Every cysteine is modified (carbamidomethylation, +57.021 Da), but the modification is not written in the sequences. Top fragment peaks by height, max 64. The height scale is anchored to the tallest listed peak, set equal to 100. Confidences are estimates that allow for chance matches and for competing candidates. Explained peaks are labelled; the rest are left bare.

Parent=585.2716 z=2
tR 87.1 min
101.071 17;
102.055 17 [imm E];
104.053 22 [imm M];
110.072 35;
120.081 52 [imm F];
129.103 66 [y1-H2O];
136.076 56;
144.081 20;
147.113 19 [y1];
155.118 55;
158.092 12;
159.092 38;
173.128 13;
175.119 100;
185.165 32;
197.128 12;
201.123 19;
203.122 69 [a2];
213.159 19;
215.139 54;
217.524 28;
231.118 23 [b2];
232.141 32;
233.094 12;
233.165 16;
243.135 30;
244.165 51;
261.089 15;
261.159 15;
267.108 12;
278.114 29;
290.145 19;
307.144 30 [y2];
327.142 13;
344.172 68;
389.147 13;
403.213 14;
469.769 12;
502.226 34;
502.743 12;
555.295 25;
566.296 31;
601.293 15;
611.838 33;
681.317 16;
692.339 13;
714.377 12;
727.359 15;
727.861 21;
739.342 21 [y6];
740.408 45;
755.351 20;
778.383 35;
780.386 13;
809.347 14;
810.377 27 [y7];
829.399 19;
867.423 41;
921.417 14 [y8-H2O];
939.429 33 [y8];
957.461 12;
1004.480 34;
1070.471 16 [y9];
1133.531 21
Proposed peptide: VMEAGDFICK
Certainty: 99%
PTMs: only the fixed ones; Molecular formula: C50H80N12O16S2; Monoisotopic mass: 1168.5257 Da; Precursor mass error: +2.5 ppm; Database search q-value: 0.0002; From protein: 3-hydroxy-3-methylglutaryl-CoA lyase, cytoplasmic (HMGCLL1, Q8TB92); Observed mass: 1168.529 Da; Order not shown by the fragments: G5-I8
Probable co-eluting peptide: IEYNVEHSVDYVER (3+, m/z 584.61): y1 175.119, b2 243.135, y4 566.296, y5 681.317, y6 780.386, y7 867.423, y8 1004.480, y9 1133.531

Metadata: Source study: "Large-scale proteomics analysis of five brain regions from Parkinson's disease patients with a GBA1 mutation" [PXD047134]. The sample was prepared from Homo sapiens. Tissue lysed in 5% SDS, S-Trap digestion with trypsin, nanoUPLC C18 (T3 HSS) 150 min gradient, Q Exactive HFX, data-dependent acquisition Top20. Experimental condition: material: brain tissue; clinical group: idiopathic Parkinson's disease. Peptides were produced with trypsin as the protease. Note that fragmentation was by HCD.